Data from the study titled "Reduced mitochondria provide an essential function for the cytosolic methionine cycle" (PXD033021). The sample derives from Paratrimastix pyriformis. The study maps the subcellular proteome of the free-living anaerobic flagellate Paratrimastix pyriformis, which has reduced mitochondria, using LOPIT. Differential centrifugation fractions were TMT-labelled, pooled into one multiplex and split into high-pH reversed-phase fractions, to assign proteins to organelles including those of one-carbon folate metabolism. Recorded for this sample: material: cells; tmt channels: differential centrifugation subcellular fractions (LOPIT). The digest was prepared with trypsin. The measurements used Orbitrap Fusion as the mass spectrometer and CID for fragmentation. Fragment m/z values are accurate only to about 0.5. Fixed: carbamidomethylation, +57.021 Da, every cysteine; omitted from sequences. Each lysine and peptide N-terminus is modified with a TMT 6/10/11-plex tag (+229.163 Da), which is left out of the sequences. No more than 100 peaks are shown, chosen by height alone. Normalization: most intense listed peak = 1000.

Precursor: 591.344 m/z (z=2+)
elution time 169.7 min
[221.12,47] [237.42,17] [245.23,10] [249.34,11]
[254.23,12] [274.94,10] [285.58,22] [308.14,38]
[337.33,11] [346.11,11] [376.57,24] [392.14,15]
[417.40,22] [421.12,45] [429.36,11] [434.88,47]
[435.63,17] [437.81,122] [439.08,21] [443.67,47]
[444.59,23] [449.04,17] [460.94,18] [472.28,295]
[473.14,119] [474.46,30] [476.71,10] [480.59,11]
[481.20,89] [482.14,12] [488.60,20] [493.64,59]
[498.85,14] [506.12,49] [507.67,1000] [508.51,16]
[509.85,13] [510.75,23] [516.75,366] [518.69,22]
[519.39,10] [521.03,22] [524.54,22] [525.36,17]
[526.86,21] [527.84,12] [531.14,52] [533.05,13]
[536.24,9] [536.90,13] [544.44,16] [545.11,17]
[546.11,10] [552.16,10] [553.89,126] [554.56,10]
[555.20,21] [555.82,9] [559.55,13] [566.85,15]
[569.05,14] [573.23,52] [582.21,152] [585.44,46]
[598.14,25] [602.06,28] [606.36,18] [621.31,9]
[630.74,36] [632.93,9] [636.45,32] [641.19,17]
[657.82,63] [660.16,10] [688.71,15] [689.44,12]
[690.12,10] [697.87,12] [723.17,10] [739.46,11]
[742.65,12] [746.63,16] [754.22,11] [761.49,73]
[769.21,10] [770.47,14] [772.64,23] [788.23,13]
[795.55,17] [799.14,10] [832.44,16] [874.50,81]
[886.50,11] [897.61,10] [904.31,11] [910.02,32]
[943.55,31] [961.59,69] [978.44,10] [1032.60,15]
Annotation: y2 (221.12), y3 (308.14), y4 (421.12), p-H2O(2+) (582.21), b5 (761.49), b6 (874.50), b7-H2O (943.55), b7 (961.59)
Interpretation: AILAYLSAM
Confidence: 85%
Molecular formula: C52[13C]4H93N10[15N]O14S
Calculated monoisotopic mass: 1180.6729 Da
Share of listed intensity explained: 13%
Cleavages seen: 3 of 8
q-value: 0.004
Protein match: TPR-like protein (PAPYR_1346, A0ABQ8USR8)
Observed mass: 1180.673 Da
Specificity: one end was not made by the enzyme
Order taken from the database: A1-Y5, A8-M9